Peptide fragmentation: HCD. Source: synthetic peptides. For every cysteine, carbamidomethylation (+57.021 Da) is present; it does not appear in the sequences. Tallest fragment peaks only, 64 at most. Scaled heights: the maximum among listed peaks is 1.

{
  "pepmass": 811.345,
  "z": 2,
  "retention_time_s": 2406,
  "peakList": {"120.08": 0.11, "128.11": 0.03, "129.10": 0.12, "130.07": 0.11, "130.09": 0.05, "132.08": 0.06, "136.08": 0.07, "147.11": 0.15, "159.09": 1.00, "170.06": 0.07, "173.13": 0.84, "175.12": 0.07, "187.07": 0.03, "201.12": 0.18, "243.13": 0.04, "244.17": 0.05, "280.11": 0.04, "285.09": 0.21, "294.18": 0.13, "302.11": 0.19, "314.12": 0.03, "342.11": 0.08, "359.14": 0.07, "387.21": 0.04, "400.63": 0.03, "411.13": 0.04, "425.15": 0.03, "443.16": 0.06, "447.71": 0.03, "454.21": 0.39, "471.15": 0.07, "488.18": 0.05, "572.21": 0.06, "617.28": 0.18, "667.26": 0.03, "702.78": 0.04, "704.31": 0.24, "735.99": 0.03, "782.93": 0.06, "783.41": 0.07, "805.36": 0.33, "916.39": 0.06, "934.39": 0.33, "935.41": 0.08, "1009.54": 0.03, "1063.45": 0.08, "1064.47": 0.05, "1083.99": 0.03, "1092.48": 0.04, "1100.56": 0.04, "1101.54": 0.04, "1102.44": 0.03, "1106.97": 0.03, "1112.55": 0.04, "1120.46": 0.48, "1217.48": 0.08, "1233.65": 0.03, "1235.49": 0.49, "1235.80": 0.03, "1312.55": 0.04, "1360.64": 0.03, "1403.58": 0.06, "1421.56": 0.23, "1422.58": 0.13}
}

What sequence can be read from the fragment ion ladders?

Precursor m/z = 811.345, charge = 2+, neutral mass = 1620.675 Da.

In the y series, reading runs from the C-terminus and begins at water plus a proton (19.018):
y1 147.11: +128.09 = K
y2 294.18: +147.07 = F
y3 454.21: +160.03 = C(+57.02)
y4 617.28: +163.07 = Y
y5 704.31: +87.03 = S
y6 805.36: +101.05 = T
y7 934.39: +129.03 = E
y8 1063.45: +129.06 = E
y9 1120.46: +57.01 = G
y10 1235.49: +115.03 = D
y11 1421.56: +186.07 = W
Step from the final y ion to the whole peptide (MH+): 200.12 = a gap that could be L/I + S, or T + V

b series (read from the N-terminus; start 1.007, a proton):
b2 201.12: +200.11 = a gap that could be L/I + S, or T + V
b3 387.21: +186.09 = W

Combined: [200.11]WDGEETSYCFK. These steps give only the mass of each gap.

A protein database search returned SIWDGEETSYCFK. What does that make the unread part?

The gap of 200.11 is SI, calculated 200.116.
Its calculated mass is 1620.677 Da, and the precursor gives 1620.675.

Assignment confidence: 0.99
Ions assigned: 120.08 is F immonium; 129.10 is y1-18; 130.09 is y1-17; 136.08 is Y immonium; 147.11 is y1; 159.09 is W immonium; 173.13 is a2; 187.07 is int GE; 201.12 is b2; 294.18 is y2; 302.11 is int WD; 359.14 is int WDG; 387.21 is b3; 411.13 is int SYC; 454.21 is y3; 488.18 is int WDGE; 617.28 is y4; 702.78 is y11-17(2+); 704.31 is y5; 805.36 is y6; 916.39 is y7-18; 934.39 is y7; 1063.45 is y8; 1102.44 is y9-18; 1120.46 is y9; 1217.48 is y10-18; 1235.49 is y10; 1403.58 is y11-18; 1421.56 is y11